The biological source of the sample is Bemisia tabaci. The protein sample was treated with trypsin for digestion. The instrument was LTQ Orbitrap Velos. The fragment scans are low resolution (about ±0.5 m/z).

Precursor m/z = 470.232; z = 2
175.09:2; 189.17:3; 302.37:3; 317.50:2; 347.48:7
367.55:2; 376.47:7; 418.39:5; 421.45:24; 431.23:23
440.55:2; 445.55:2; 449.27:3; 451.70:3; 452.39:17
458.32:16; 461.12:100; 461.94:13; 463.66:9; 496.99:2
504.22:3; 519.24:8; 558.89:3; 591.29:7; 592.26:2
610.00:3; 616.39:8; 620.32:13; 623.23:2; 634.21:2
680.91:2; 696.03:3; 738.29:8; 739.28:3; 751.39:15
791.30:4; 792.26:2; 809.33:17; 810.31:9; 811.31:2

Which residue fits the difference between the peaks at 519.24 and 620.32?
The match is threonine (T): gap 101.08, residue mass 101.05.

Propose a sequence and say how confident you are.
1. STMTTTAAR - 99%

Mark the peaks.
175.09 [y1], 189.17 [b2], 376.47 [y7 2+], 421.45 [b4], 461.12 [precursor-H2O 2+], 504.22 [b5-H2O], 519.24 [y5], 620.32 [y6], 623.23 [b6], 751.39 [y7]

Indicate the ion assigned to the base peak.
That peak, m/z 461.12, is precursor-H2O 2+: the whole peptide after loss of water.

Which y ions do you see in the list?
y1, y5, y6 and y7.

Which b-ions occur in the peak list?
b2, b4 and b6.